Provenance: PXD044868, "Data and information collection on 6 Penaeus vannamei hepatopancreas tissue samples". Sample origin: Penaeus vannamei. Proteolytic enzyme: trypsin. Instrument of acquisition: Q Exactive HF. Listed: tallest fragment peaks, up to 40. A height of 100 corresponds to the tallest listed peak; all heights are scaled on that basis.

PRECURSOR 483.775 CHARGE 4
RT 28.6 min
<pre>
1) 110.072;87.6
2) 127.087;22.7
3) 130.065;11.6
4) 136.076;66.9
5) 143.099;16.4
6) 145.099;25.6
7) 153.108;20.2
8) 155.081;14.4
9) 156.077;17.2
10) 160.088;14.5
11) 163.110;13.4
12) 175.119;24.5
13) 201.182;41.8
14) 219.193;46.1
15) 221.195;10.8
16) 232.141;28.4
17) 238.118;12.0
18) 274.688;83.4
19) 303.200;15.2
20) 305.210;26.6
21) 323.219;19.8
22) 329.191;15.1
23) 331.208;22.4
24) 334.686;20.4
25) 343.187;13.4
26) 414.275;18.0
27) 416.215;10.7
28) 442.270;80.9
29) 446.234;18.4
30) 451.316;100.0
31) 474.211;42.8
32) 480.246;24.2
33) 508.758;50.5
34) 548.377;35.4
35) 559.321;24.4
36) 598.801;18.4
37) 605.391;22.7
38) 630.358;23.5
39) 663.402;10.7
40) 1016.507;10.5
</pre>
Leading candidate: [+304.2054]-HPEYQGPTLGPK[+304.2054] [almost certain, 99%]
Explained intensity: 57%
Backbone bonds with an ion: 8 of 11
Taxon: Penaeus vannamei
Ions assigned: 451.316: y1+ | 110.072: Imm-H | 274.688: y2++ | 442.270: b1+ | 136.076: Imm-Y | 508.758: b6++ | 305.210: intact tag | 480.246: b5++ | 127.087: internal GP-CO | 605.391: y3+ | 334.686: b3++ | 598.801: b8-H2O++ | 414.275: a1+ | 303.200: y3++ | 155.081: internal GP | 416.215: b4++ | 1016.507: b6+